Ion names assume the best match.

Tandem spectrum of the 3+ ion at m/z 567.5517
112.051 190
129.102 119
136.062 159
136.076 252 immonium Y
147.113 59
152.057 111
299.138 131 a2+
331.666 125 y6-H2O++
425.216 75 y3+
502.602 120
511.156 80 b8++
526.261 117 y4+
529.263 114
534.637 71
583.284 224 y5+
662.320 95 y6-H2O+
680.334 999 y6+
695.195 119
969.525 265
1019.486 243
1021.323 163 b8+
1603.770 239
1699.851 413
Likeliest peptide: YYGHSMS(+79.97)DPGTSYR
Probability: 25%
Close rivals: YYGHS(+79.97)MSDPGTSYR, probability 25%; Y(+79.97)YGHSMSDPGTSYR, probability 20%; YY(+79.97)GHSMSDPGTSYR, probability 20%
From protein: Pyruvate dehydrogenase E1 component subunit alpha (A0A913XX10); Residues: 291-304; Precursor neutral mass: 1699.633 Da

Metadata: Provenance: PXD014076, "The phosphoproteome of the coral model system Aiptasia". The sample was taken from Exaiptasia diaphana. Protease: trypsin. Fragment peaks have been charge-reduced to 1+ wherever their charge could be determined.